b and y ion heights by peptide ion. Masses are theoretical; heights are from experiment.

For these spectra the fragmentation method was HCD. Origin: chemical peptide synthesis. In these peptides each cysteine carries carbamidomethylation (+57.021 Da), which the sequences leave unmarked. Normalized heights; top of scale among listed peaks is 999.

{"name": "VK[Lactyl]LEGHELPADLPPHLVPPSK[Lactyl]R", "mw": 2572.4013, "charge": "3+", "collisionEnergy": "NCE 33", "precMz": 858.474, "Mz": [175.119, 300.192, 413.276, 503.296, 542.318, 551.822, 559.320, 600.348, 631.325, 656.373, 656.890, 736.393, 736.399, 755.441, 798.449, 853.449, 854.991, 865.441, 868.525, 909.991, 919.512, 959.525, 978.525, 1005.584, 1016.552, 1102.637, 1137.616, 1146.615, 1199.690, 1261.642, 1312.774, 1374.726, 1471.779, 1595.890], "intensity": [142, 229, 61, 95, 22, 86, 47, 611, 154, 999, 83, 86, 86, 362, 79, 79, 55, 214, 307, 50, 32, 24, 317, 134, 24, 425, 29, 32, 203, 330, 42, 238, 21, 68], "ion": ["y1", "b2", "b3", "y8²⁺", "b4", "y9²⁺", "y4", "y10²⁺", "b11²⁺", "y5", "y11²⁺", "b13²⁺", "b6", "y6", "y14²⁺", "b15²⁺", "y15²⁺", "b7", "y7", "b16²⁺", "y16²⁺", "b17²⁺", "b8", "y8", "y18²⁺", "y9", "y20²⁺", "b10", "y10", "b11", "y11", "b12", "b13", "y14"]}

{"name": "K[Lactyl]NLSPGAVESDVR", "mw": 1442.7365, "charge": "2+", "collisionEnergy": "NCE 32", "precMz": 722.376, "Mz": [175.119, 274.187, 315.166, 389.214, 428.250, 465.238, 476.246, 484.756, 508.754, 515.282, 528.272, 605.289, 612.335, 622.318, 704.357, 740.394, 775.394, 832.416, 839.462, 929.469, 968.505, 1016.501, 1129.585, 1170.564, 1243.628, 1269.632], "intensity": [129, 200, 574, 18, 399, 62, 56, 51, 17, 133, 4, 63, 11, 17, 159, 4, 17, 47, 1, 999, 35, 365, 168, 2, 71, 5], "ion": ["y1", "y2", "b2", "y3", "b3", "y9²⁺", "y4", "b9²⁺", "y10²⁺", "b4", "b10²⁺", "y5", "b5", "y12²⁺", "y6", "b7", "y7", "y8", "b8", "y9", "b9", "y10", "y11", "b11", "y12", "b12"]}

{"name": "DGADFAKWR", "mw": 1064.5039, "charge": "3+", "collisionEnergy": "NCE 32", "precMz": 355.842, "Mz": [173.056, 175.119, 244.093, 245.150, 280.669, 353.164, 354.203, 359.120, 361.198, 411.716, 447.235, 475.746, 489.293, 560.330, 707.399, 822.426], "intensity": [244, 443, 131, 115, 323, 33, 492, 21, 477, 999, 410, 433, 358, 597, 132, 66], "ion": ["b2", "y1", "b3", "y3²⁺", "y4²⁺", "b7²⁺", "y5²⁺", "b4", "y2", "y6²⁺", "y7²⁺", "y8²⁺", "y3", "y4", "y5", "y6"]}

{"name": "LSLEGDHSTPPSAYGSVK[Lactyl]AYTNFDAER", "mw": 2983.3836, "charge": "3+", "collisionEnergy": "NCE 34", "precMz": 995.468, "Mz": [175.119, 201.123, 304.162, 375.199, 490.226, 519.249, 611.291, 637.294, 643.804, 646.810, 751.337, 752.357, 756.852, 800.368, 839.389, 852.385, 940.437, 974.458, 1015.448, 1022.984, 1037.490, 1086.485, 1221.575, 1286.601, 1292.612, 1385.670, 1455.675, 1472.702, 1512.697, 1529.723, 1599.729, 1698.797], "intensity": [290, 55, 41, 369, 126, 23, 33, 103, 44, 55, 237, 132, 26, 30, 139, 480, 468, 28, 806, 66, 35, 999, 71, 694, 158, 103, 74, 87, 52, 157, 44, 53], "ion": ["y1", "b2", "y2", "y3", "y4", "b10²⁺", "b12²⁺", "y5", "y10²⁺", "b13²⁺", "y6", "b7", "b15²⁺", "b16²⁺", "b8", "y7", "b9", "y17²⁺", "y8", "y18²⁺", "b10", "y9", "b12", "y10", "b13", "y11", "b14", "y12", "b15", "y13", "b16", "b17"]}

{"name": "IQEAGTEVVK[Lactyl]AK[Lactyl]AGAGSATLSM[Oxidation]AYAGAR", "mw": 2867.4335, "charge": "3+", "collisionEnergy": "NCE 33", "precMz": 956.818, "Mz": [175.119, 242.150, 246.156, 303.178, 371.193, 374.215, 421.695, 442.230, 478.237, 499.251, 528.761, 537.278, 564.301, 600.299, 608.315, 699.877, 729.341, 735.854, 755.350, 828.410, 835.912, 842.383, 871.431, 871.452, 927.478, 955.467, 957.494, 971.489, 1056.514, 1070.557, 1127.551, 1198.631, 1214.583, 1271.605, 1342.642, 1398.747, 1399.663, 1469.785, 1470.701, 1526.806, 1670.817, 1741.854], "intensity": [312, 520, 48, 348, 316, 469, 22, 142, 38, 56, 18, 344, 200, 43, 348, 36, 213, 23, 305, 353, 23, 999, 29, 29, 389, 461, 445, 28, 668, 24, 665, 341, 272, 753, 152, 69, 713, 36, 376, 23, 88, 71], "ion": ["y1", "b2", "y2", "y3", "b3", "y4", "y8²⁺", "b4", "y9²⁺", "b5", "y10²⁺", "y5", "b10²⁺", "b6", "y6", "b12²⁺", "b7", "y16²⁺", "y7", "b8", "y17²⁺", "y8", "y18²⁺", "b17²⁺", "b9", "y9", "b19²⁺", "y19²⁺", "y10", "y21²⁺", "y11", "b11", "y12", "y13", "y14", "b12", "y15", "b13", "y16", "b14", "y17", "y18"]}

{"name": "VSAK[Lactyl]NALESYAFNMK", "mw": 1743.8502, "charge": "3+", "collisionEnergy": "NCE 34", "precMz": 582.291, "Mz": [147.113, 187.108, 258.145, 278.153, 286.656, 392.196, 458.261, 539.265, 568.285, 572.304, 610.302, 643.341, 756.425, 773.365, 779.882, 860.397, 989.440], "intensity": [650, 159, 100, 323, 99, 417, 103, 587, 146, 330, 999, 624, 160, 388, 92, 587, 573], "ion": ["y1", "b2", "b3", "y2", "b5²⁺", "y3", "b4", "y4", "b10²⁺", "b5", "y5", "b6", "b7", "y6", "y13²⁺", "y7", "y8"]}

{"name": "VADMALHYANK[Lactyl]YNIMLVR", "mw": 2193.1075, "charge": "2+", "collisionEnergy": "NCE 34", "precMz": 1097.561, "Mz": [171.113, 175.119, 274.187, 286.140, 387.271, 417.180, 488.217, 518.312, 601.301, 631.396, 738.360, 745.439, 797.414, 901.424, 908.502, 972.461, 1086.504, 1108.618, 1222.661, 1286.620, 1293.698, 1456.762, 1593.821, 1706.905, 1777.942], "intensity": [166, 434, 63, 511, 78, 111, 220, 130, 84, 73, 183, 119, 109, 82, 212, 63, 63, 163, 318, 26, 819, 999, 569, 108, 82], "ion": ["b2", "y1", "y2", "b3", "y3", "b4", "b5", "y4", "b6", "y5", "b7", "y6", "y12²⁺", "b8", "y7", "b9", "b10", "y8", "y9", "b11", "y10", "y11", "y12", "y13", "y14"]}

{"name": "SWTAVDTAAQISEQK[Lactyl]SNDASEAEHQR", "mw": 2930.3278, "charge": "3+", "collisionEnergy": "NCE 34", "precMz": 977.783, "Mz": [175.119, 274.119, 303.178, 375.166, 440.236, 446.203, 545.272, 569.279, 640.316, 722.327, 769.359, 856.391, 894.393, 927.428, 950.935, 1014.964, 1042.455, 1050.483, 1086.002, 1136.525, 1156.498, 1194.039, 1243.530, 1279.092, 1329.615, 1443.646, 1571.704, 1700.747, 1787.779, 1900.863], "intensity": [400, 999, 272, 300, 369, 211, 80, 193, 290, 69, 113, 321, 146, 552, 81, 60, 194, 189, 95, 98, 331, 98, 675, 101, 126, 301, 206, 89, 466, 111], "ion": ["y1", "b2", "y2", "b3", "y3", "b4", "b5", "y4", "y5", "y12²⁺", "y6", "y7", "y15²⁺", "y8", "y16²⁺", "y17²⁺", "y9", "y18²⁺", "y19²⁺", "y20²⁺", "y10", "y21²⁺", "y11", "y23²⁺", "y24²⁺", "y12", "y13", "y14", "y15", "y16"]}

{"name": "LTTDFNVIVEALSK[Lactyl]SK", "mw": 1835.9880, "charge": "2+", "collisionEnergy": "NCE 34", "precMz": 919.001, "Mz": [147.113, 215.139, 234.145, 431.214, 434.261, 521.293, 634.377, 692.325, 705.414, 791.393, 834.457, 933.525, 1046.609, 1145.678, 1259.721, 1406.789, 1521.816, 1622.864], "intensity": [184, 504, 192, 207, 272, 674, 283, 94, 402, 125, 477, 838, 999, 302, 295, 145, 46, 51], "ion": ["y1", "b2", "y2", "b4", "y3", "y4", "y5", "b6", "y6", "b7", "y7", "y8", "y9", "y10", "y11", "y12", "y13", "y14"]}

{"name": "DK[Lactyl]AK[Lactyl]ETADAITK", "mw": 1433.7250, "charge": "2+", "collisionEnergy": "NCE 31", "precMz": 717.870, "Mz": [147.113, 248.160, 316.150, 360.200, 361.245, 387.187, 409.201, 432.282, 524.780, 537.751, 547.309, 560.298, 587.304, 594.293, 618.346, 660.356, 716.346, 719.393, 817.394, 848.436, 888.431, 1003.458, 1048.552, 1074.495, 1119.589, 1288.627], "intensity": [218, 338, 999, 9, 129, 641, 15, 258, 43, 3, 139, 25, 153, 4, 147, 54, 40, 392, 17, 649, 66, 20, 481, 38, 637, 5], "ion": ["y1", "y2", "b2", "y7²⁺", "y3", "b3", "b6²⁺", "y4", "y9²⁺", "b9²⁺", "y5", "y10²⁺", "b4", "b10²⁺", "y6", "y11²⁺", "b5", "y7", "b6", "y8", "b7", "b8", "y9", "b9", "y10", "b11"]}

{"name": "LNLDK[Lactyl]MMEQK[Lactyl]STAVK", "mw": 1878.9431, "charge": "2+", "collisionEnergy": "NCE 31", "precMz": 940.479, "Mz": [147.113, 228.134, 246.181, 317.218, 341.218, 417.240, 418.266, 456.245, 505.298, 612.802, 656.361, 705.414, 770.373, 782.373, 787.402, 833.473, 867.426, 918.442, 962.515, 1047.485, 1093.556, 1175.543, 1224.596, 1424.712, 1539.739], "intensity": [222, 999, 105, 182, 132, 25, 220, 329, 296, 45, 97, 185, 63, 9, 84, 129, 36, 70, 366, 4, 332, 5, 186, 21, 51], "ion": ["y1", "b2", "y2", "y3", "b3", "y7²⁺", "y4", "b4", "y5", "y10²⁺", "b5", "y6", "y12²⁺", "b12²⁺", "b6", "y7", "b14²⁺", "b7", "y8", "b8", "y9", "b9", "y10", "y11", "y12"]}

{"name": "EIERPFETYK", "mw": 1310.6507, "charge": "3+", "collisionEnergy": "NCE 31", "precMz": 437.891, "Mz": [147.113, 206.116, 243.134, 310.176, 372.177, 392.697, 411.224, 451.224, 470.748, 528.278, 535.269, 540.266, 583.280, 591.811, 625.330, 687.335, 772.399, 784.388], "intensity": [684, 15, 158, 294, 30, 159, 227, 32, 512, 60, 999, 236, 6, 61, 17, 96, 3, 167], "ion": ["y1", "y3²⁺", "b2", "y2", "b3", "y6²⁺", "y3", "b7²⁺", "y7²⁺", "b4", "y8²⁺", "y4", "b9²⁺", "y9²⁺", "b5", "y5", "b6", "y6"]}